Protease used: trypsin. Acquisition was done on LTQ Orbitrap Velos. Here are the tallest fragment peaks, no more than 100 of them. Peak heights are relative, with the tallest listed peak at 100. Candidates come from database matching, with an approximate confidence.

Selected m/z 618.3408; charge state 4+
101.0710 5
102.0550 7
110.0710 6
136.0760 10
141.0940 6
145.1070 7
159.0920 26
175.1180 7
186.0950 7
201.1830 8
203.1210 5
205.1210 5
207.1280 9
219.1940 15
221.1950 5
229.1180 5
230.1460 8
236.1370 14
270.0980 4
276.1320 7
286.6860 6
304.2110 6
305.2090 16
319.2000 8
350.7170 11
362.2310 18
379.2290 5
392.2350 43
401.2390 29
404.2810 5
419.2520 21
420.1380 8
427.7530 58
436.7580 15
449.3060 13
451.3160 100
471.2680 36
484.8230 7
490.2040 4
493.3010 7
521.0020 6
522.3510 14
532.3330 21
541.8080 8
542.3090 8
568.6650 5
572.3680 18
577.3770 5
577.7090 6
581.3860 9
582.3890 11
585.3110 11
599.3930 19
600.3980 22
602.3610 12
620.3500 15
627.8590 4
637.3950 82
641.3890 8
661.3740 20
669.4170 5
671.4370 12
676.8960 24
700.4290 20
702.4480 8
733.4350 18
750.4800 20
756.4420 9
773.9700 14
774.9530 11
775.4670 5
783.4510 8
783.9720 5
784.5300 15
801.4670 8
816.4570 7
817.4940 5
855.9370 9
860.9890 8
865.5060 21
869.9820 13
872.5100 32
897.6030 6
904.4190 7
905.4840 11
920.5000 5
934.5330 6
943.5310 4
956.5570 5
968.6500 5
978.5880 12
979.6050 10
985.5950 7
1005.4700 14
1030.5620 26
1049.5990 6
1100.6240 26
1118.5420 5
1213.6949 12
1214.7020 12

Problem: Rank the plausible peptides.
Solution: (itraq8)-NIEVTIQHLITN(deam)GFNPQAR
Conf.: 90%

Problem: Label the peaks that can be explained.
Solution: {"immonium Q": 101.07, "immonium E": 102.06, "immonium H": 110.07, "y1": 175.12, "y4(2+)": 236.14, "tag ion": 305.21, "b1": 419.25, "y4": 471.27, "b2": 532.33, "y5": 585.31, "b8(2+)": 620.35, "b3": 661.37, "b9(2+)": 676.90, "b10(2+)": 733.44, "b11-H2O(2+)": 774.95, "b11(2+)": 783.97, "y15(2+)": 855.94, "b13-H2O(2+)": 860.99, "b13(2+)": 869.98, "y8": 904.42, "y16(2+)": 905.48, "b14-H2O(2+)": 934.53, "b14(2+)": 943.53, "b6-H2O": 956.56, "y9": 1005.47, "y10": 1118.54}